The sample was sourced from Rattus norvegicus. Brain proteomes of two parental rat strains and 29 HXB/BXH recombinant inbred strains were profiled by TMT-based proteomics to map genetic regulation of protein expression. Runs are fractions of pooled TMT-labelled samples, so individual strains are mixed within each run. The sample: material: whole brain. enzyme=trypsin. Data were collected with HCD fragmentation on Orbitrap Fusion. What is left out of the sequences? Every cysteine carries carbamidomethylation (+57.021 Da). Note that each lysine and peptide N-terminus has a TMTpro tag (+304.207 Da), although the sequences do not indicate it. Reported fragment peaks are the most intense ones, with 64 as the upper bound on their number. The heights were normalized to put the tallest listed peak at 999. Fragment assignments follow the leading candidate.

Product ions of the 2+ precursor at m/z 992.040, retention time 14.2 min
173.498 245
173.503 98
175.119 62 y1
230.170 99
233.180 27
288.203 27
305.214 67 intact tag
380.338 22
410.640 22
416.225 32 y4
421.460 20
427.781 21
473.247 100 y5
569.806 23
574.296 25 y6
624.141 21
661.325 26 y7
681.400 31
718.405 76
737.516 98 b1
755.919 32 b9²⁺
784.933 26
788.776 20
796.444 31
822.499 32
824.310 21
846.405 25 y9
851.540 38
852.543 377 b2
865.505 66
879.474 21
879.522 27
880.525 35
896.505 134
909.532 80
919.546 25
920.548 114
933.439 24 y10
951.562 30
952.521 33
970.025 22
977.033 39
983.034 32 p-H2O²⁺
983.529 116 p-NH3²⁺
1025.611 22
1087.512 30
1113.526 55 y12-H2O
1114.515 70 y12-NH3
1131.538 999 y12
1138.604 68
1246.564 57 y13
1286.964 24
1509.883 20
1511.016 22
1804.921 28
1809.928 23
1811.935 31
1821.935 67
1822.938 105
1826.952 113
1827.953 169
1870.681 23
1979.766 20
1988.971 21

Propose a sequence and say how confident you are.
KDPTSANSTGPSGR
Est. probability: 99%

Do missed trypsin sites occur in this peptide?
The chain stayed uncut after K1, which makes 1.